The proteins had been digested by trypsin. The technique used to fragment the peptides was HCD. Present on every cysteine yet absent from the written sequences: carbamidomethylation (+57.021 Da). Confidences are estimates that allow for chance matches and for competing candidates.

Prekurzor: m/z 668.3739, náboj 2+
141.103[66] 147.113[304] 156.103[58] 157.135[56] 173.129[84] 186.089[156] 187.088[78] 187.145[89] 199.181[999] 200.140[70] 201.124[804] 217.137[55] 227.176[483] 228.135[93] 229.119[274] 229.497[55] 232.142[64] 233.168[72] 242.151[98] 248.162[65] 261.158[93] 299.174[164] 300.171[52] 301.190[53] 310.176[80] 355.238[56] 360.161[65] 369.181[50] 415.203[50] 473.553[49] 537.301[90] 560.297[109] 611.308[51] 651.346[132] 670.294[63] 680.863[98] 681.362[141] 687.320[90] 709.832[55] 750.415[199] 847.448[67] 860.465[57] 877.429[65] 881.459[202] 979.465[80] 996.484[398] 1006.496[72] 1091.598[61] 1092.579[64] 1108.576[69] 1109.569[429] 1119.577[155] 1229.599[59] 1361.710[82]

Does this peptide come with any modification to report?
None to report.

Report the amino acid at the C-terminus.
Lysine (K).

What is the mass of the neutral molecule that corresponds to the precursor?
Result 1334.733 Da; calc: (m/z − 1.00728) × 2.

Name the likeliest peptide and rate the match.
LLLDMVNNIYK [firm, 99%]

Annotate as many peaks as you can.
- y1, 147.11
- a2, 199.18
- NI-CO internal, 200.14
- LD-CO internal, 201.12
- b2, 227.18
- NI internal, 228.14
- LD internal, 229.12
- y2, 310.18
- LDM internal, 360.16
- y4, 537.30
- y5, 651.35
- y6, 750.42
- y7, 881.46
- y8-NH3, 979.47
- y8, 996.48
- y9, 1109.57

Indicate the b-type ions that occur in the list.
b2.

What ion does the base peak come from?
You are looking at a2 at m/z 199.181, which corresponds to the first 2 residues (LL), charge 1+, minus CO.

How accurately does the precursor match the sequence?
Theoretical m/z 668.3707; mass error +4.8 ppm.

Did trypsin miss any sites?
Zero missed sites.